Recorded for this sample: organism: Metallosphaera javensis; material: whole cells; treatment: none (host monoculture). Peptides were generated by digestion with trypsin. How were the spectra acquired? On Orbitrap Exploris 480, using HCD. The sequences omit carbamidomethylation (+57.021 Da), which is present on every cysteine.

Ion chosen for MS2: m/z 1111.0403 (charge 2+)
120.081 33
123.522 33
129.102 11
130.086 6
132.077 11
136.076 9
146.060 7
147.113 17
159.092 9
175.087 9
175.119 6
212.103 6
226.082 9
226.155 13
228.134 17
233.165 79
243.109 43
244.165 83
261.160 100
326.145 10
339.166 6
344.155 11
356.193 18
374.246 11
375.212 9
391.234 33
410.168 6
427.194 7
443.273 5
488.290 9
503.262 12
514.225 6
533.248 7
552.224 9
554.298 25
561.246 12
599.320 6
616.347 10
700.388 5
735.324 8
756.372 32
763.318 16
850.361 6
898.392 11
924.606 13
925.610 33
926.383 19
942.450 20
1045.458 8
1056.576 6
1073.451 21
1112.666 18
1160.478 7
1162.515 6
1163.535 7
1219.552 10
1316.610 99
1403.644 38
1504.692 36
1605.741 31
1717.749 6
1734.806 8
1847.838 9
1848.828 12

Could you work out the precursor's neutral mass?
2220.066 Da. Working: subtract the proton mass 1.00728 from the m/z, then multiply by 2.

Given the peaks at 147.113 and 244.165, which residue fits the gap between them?
Gap: 97.052 | Match: proline (P) | Residue mass: 97.053

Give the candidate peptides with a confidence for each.
IFINQTTSPGGYWW(ox)YFPK
Match confidence: 90%
Not ruled out: -

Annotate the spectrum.
120.08 imm F | 129.10 y1-18 | 130.09 y1-17 | 136.08 imm Y | 147.11 y1 | 159.09 imm W | 212.10 internal PGG | 226.16 y2-18 | 228.13 internal IN | 233.17 a2 | 243.11 internal NQ | 244.17 y2 | 261.16 b2 | 326.15 internal NQT-18 | 344.16 internal NQT | 356.19 internal INQ | 374.25 b3 | 391.23 y3 | 488.29 b4 | 503.26 internal FINQ | 552.22 internal YWW(ox) | 554.30 y4 | 561.25 internal PGGYW | 599.32 b5-17 | 616.35 b5 | 756.37 y5 | 763.32 internal PGGYWW(ox) | 942.45 y6 | 1219.55 y9 | 1316.61 y10 | 1403.64 y11 | 1504.69 y12 | 1605.74 y13 | 1847.84 y15 | 1848.83 y15 13C